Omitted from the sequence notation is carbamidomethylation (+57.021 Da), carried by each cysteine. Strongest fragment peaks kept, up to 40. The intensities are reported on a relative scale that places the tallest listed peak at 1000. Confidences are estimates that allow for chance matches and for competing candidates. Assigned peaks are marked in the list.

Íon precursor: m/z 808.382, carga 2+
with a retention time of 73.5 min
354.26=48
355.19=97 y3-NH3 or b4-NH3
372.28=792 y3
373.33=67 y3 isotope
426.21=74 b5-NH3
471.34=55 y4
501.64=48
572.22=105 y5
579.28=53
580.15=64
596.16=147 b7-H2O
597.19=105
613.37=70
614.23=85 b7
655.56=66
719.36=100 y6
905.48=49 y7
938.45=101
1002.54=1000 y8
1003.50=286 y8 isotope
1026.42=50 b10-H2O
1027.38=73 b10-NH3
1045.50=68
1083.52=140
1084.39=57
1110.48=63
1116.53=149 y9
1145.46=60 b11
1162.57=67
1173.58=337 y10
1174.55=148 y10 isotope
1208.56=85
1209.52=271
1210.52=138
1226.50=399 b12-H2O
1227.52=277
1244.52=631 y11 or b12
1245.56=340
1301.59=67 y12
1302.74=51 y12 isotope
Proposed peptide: QADGAGNPWM(+15.99)TVPQK
Confidence: 99%
Molecular formula: C69H106N20O23S
Matched intensity: 70%
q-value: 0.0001
Species: Bdellovibrio bacteriovorus
Measured neutral mass: 1614.749 Da
Order taken from the database: Q1-D3, G4-A5, P13-K15

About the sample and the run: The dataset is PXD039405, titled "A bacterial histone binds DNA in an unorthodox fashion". Recorded for this sample: organism: Bdellovibrio bacteriovorus; material: cells; extract: sucrose gradient top fraction (soluble cytosolic proteins); method: LTQ Orbitrap Velos, CID, 120 min stepped gradient. Digestion enzyme: trypsin. Fragmentation was done with CID. MS2 resolution: low (0.5 m/z tolerance).